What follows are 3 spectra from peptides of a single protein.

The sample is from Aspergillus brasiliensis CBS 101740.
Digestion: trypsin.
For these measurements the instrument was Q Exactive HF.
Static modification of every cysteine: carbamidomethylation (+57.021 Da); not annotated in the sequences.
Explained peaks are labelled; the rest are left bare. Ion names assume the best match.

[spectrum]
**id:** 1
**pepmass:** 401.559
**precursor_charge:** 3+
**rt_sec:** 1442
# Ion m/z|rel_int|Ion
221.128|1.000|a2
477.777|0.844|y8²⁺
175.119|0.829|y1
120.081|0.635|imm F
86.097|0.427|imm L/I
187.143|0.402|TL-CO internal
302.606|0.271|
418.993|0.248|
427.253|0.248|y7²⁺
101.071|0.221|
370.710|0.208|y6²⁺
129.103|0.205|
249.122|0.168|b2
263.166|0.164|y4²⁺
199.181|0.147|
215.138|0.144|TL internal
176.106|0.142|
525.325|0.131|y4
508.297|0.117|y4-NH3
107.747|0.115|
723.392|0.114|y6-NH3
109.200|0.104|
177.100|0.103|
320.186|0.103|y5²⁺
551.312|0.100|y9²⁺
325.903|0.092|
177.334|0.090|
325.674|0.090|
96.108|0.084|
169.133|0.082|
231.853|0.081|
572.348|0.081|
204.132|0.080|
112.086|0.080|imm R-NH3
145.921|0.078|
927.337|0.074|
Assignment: TFTLTNPPRR (0.99)

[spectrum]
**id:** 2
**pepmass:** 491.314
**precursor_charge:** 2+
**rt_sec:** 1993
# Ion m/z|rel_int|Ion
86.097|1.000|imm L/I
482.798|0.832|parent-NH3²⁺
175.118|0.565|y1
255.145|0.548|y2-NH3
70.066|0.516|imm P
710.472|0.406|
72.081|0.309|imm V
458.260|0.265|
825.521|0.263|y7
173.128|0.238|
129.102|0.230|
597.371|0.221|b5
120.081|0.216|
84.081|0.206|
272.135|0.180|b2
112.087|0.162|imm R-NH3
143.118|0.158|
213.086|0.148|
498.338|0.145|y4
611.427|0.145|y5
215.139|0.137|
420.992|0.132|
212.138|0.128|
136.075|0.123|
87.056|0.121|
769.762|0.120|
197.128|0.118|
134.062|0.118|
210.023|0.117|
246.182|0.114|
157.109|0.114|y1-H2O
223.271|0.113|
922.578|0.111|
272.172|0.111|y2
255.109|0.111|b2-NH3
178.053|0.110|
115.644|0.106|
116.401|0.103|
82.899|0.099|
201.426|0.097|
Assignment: RDVILLPR (0.99)

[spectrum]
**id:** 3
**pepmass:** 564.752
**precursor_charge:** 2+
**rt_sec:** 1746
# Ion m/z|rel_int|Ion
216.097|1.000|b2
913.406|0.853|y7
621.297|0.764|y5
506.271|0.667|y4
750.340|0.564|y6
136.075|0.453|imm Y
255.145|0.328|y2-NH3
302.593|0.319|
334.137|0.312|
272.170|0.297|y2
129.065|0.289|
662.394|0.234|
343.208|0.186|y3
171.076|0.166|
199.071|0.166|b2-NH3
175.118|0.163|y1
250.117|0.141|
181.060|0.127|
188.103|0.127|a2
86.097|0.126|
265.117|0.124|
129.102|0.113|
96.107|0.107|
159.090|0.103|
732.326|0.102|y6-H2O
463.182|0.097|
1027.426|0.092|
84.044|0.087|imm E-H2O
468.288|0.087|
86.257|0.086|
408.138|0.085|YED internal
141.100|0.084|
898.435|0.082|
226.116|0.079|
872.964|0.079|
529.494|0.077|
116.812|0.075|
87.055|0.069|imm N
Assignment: TNYEDYAPR (0.99)

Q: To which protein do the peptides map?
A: Multicopper oxidase (ASPBRDRAFT_197903, A0A1L9UEW8).

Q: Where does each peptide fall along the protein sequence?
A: TNYEDYAPR (133-141), TFTLTNPPRR (616-625), RDVILLPR (625-632).

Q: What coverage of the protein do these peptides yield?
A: Together they cover 26 out of 716 residues (4%).